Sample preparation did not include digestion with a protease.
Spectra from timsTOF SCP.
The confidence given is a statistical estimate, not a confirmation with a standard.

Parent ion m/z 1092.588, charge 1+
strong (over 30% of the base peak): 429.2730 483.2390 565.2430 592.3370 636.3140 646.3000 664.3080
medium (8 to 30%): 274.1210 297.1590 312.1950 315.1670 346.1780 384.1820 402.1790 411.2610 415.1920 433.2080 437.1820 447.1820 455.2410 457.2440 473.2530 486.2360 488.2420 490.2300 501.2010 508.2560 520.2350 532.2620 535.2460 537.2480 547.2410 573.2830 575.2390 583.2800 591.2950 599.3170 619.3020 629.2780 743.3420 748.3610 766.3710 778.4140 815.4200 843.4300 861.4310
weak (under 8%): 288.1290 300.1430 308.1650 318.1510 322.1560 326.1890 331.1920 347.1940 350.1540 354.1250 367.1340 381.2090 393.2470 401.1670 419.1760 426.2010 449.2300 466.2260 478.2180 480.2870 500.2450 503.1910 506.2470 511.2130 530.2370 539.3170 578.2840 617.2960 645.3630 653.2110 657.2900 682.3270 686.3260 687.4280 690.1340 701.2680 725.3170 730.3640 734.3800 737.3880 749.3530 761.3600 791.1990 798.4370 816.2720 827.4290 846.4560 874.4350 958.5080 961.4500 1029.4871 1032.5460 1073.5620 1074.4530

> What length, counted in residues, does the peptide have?
Its length is 9 residues.

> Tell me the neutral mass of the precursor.
(m/z − 1.00728) × 1 = 1091.581 Da.

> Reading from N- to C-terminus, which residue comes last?
Valine, symbol V.

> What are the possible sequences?
VQSWYPITV (prob. 99%)

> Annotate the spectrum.
312.1950: internal-PIT; 315.1670: b3; 402.1790: internal-QSW; 411.2610: y4-H2O; 419.1760: internal-SWY-H2O; 429.2730: y4; 437.1820: internal-SWY; 483.2390: b4-H2O; 565.2430: internal-QSWY; 592.3370: y5; 636.3140: a5; 646.3000: b5-H2O; 664.3080: b5; 743.3420: b6-H2O; 761.3600: b6; 778.4140: y6; 846.4560: a7; 874.4350: b7

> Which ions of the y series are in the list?
y4, y5 and y6.

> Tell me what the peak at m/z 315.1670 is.
m/z 315.1670 is b3: the first 3 residues (VQS), charge 1+.